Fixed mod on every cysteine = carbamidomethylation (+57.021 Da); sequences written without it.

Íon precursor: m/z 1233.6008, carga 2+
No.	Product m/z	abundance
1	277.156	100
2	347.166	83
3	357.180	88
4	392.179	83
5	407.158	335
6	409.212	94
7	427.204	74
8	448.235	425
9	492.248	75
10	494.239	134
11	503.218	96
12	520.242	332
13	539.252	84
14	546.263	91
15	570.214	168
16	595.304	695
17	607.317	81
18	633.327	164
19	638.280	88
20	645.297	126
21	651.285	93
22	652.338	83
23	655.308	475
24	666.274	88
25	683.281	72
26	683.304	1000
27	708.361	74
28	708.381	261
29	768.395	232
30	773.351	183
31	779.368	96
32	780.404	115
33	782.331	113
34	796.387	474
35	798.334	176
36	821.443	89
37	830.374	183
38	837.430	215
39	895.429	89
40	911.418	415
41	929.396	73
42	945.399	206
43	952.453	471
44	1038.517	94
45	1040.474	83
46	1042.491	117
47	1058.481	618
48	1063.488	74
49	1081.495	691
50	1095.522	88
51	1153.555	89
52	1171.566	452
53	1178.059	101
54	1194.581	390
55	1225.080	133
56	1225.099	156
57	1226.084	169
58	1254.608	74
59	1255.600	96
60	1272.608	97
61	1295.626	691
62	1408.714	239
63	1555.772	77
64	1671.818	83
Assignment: IYDQYLDFITLEDELFCLR
Certainty: high
Modifications: only the fixed ones
Chemical formula: C114H168N24O35S
Matched intensity: 75%
Bond coverage: 15 of 18
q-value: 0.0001
Neutral mass: 2465.187 Da
Residues whose order the peaks leave open: I1-Y2, C17-R19
Peak labels: b2 at 277.156; b3 at 392.179; internal-YDQ at 407.158; y3 at 448.235; a4 at 492.248; b4-NH3 at 503.218; b4 at 520.242; internal-YLDF at 539.252; internal-YDQY at 570.214; y4 at 595.304; a5 at 655.308; b5-NH3 at 666.274; b5 at 683.304; y5 at 708.381; a6 at 768.395; b6-NH3 at 779.368; b6 at 796.387; y6 at 837.430; b7 at 911.418; y7 at 952.453; b8-H2O at 1040.474; b8 at 1058.481; y8-H2O at 1063.488; y8 at 1081.495; y17(2+) at 1095.522; b9-H2O at 1153.555; b9 at 1171.566; y9 at 1194.581; precursor-NH3(2+) at 1225.080; b10-H2O at 1254.608; b10-NH3 at 1255.600; b10 at 1272.608; y10 at 1295.626; y11 at 1408.714; y12 at 1555.772
Likely also present: AMLEEAQGPINFTMLLTLFGDR (2+, m/z 1234.12): y3 at 347.166; y4 at 494.239; y5 at 607.317; b7 at 773.351; b8 at 830.374

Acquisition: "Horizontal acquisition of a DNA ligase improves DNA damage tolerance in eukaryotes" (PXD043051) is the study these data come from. Sample: Adineta vaga. Conditions of this sample: material: whole animal soluble protein extract. The enzyme used for digestion was trypsin. What were the spectra measured on? timsTOF Pro.